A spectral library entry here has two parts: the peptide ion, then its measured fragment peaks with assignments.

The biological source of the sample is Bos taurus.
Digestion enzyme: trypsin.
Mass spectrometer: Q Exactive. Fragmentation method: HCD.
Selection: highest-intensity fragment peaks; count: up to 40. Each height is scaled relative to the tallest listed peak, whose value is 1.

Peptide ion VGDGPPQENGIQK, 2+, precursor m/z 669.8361
picco 147.112 int. 0.18 <y1>;
picco 155.081 int. 0.11 <internal GP>;
picco 157.097 int. 0.10 <b2>;
picco 171.112 int. 0.12 <internal GI>;
picco 199.107 int. 0.10;
picco 216.097 int. 0.10;
picco 217.237 int. 0.22;
picco 217.263 int. 0.20;
picco 258.144 int. 0.14 <y2-NH3>;
picco 275.171 int. 0.14 <y2>;
picco 281.124 int. 0.09;
picco 289.097 int. 0.09;
picco 329.146 int. 0.12 <b4>;
picco 341.217 int. 0.37;
picco 361.024 int. 0.12;
picco 380.190 int. 0.11 <internal GPPQ>;
picco 407.229 int. 0.11;
picco 445.276 int. 0.11 <y4>;
picco 505.767 int. 1.00 <y9²⁺>;
picco 534.275 int. 0.18 <y10²⁺>;
picco 570.283 int. 0.12;
picco 610.763 int. 0.12;
picco 620.810 int. 0.18;
picco 651.309 int. 0.15 <b7>;
picco 660.327 int. 0.16;
picco 673.313 int. 0.09;
picco 688.358 int. 0.17 <y6>;
picco 753.425 int. 0.10;
picco 780.365 int. 0.14;
picco 803.427 int. 0.17;
picco 810.367 int. 0.09;
picco 878.379 int. 0.10;
picco 913.473 int. 0.71 <y8>;
picco 923.451 int. 0.13;
picco 1010.528 int. 0.46 <y9>;
picco 1051.505 int. 0.13;
picco 1067.546 int. 0.13 <y10>;
picco 1068.533 int. 0.10;
picco 1139.563 int. 0.19;
picco 1240.604 int. 0.13
ID confidence: 99%

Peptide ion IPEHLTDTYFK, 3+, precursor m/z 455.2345
picco 141.102 int. 0.07;
picco 143.118 int. 0.14;
picco 147.113 int. 0.18 <y1>;
picco 169.097 int. 0.08;
picco 169.134 int. 0.12;
picco 171.113 int. 0.14;
picco 197.129 int. 0.12;
picco 199.108 int. 0.07;
picco 216.260 int. 0.07;
picco 241.118 int. 0.35;
picco 251.150 int. 0.06;
picco 260.197 int. 0.45;
picco 294.181 int. 0.14 <y2>;
picco 339.202 int. 0.14;
picco 364.162 int. 0.11 <internal PEH>;
picco 405.740 int. 1.00;
picco 472.278 int. 0.18;
picco 477.246 int. 0.06 <b4>;
picco 508.287 int. 0.09;
picco 509.292 int. 0.16;
picco 512.759 int. 0.25 <y8²⁺>;
picco 551.283 int. 0.17;
picco 558.291 int. 0.10 <y4>;
picco 568.272 int. 0.06 <y9-H2O²⁺>;
picco 582.270 int. 0.06;
picco 623.313 int. 0.06;
picco 624.317 int. 0.19;
picco 625.320 int. 0.27;
picco 625.806 int. 0.28 <y10²⁺>;
picco 642.383 int. 0.24;
picco 650.351 int. 0.07;
picco 713.421 int. 0.43;
picco 737.402 int. 0.14;
picco 738.405 int. 0.40;
picco 774.368 int. 0.18 <y6>;
picco 808.437 int. 0.06;
picco 809.442 int. 0.25;
picco 810.467 int. 0.20;
picco 887.450 int. 0.15 <y7>;
picco 1024.510 int. 0.11 <y8>
ID confidence: 99%

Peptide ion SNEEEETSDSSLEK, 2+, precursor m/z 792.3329
picco 185.055 int. 0.06 <b2-NH3>;
picco 202.082 int. 0.32 <b2>;
picco 211.108 int. 0.11;
picco 215.857 int. 0.32;
picco 215.884 int. 0.33;
picco 241.082 int. 0.10;
picco 259.093 int. 0.12;
picco 275.171 int. 0.11;
picco 303.974 int. 0.11;
picco 314.099 int. 0.12 <b3-NH3>;
picco 331.125 int. 0.20 <b3>;
picco 388.122 int. 0.07;
picco 425.132 int. 0.08;
picco 443.144 int. 0.11 <b4-NH3>;
picco 457.252 int. 0.20;
picco 475.293 int. 0.09;
picco 501.204 int. 0.11;
picco 563.305 int. 0.15 <y5>;
picco 576.301 int. 0.15;
picco 612.293 int. 0.07;
picco 621.298 int. 0.25;
picco 640.803 int. 0.07;
picco 649.808 int. 0.21;
picco 678.330 int. 0.08 <y6>;
picco 729.379 int. 1.00;
picco 765.361 int. 0.23 <y7>;
picco 775.354 int. 0.08;
picco 783.848 int. 0.08;
picco 816.406 int. 0.07;
picco 866.414 int. 0.31 <y8>;
picco 929.444 int. 0.58;
picco 995.452 int. 0.26 <y9>;
picco 1016.482 int. 0.13;
picco 1073.504 int. 0.17;
picco 1074.492 int. 0.09;
picco 1124.502 int. 0.29 <y10>;
picco 1154.617 int. 0.10;
picco 1242.606 int. 0.07;
picco 1253.540 int. 0.23 <y11>;
picco 1382.571 int. 0.10 <y12>
ID confidence: 99%

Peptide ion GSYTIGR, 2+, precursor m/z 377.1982
picco 143.118 int. 0.07;
picco 145.061 int. 0.09 <b2>;
picco 147.113 int. 0.20;
picco 158.092 int. 0.06 <y1-NH3>;
picco 175.119 int. 0.19 <y1>;
picco 192.102 int. 0.06;
picco 201.123 int. 0.09;
picco 215.114 int. 0.05 <y2-NH3>;
picco 215.138 int. 0.05 <internal TI>;
picco 219.111 int. 0.05;
picco 223.107 int. 0.11;
picco 225.098 int. 0.06;
picco 232.140 int. 0.29 <y2>;
picco 237.124 int. 0.14 <internal YT-CO>;
picco 244.166 int. 0.17;
picco 250.118 int. 0.05;
picco 258.144 int. 0.10;
picco 264.615 int. 0.09;
picco 265.117 int. 0.13 <internal YT>;
picco 283.105 int. 0.07;
picco 290.113 int. 0.08 <b3-H2O>;
picco 296.164 int. 0.09 <y5-H2O²⁺>;
picco 303.971 int. 0.05;
picco 320.686 int. 0.14;
picco 325.679 int. 0.06;
picco 330.674 int. 0.07;
picco 339.682 int. 0.09 <y6-H2O²⁺>;
picco 345.224 int. 0.58 <y3>;
picco 360.681 int. 0.13;
picco 368.192 int. 0.09 <prec-H2O²⁺>;
picco 443.131 int. 0.09;
picco 446.272 int. 1.00 <y4>;
picco 456.256 int. 0.08;
picco 476.270 int. 0.06;
picco 504.264 int. 0.05;
picco 543.312 int. 0.06;
picco 556.218 int. 0.06;
picco 591.329 int. 0.09 <y5-H2O>;
picco 592.321 int. 0.07;
picco 609.336 int. 0.40 <y5>
ID confidence: 99%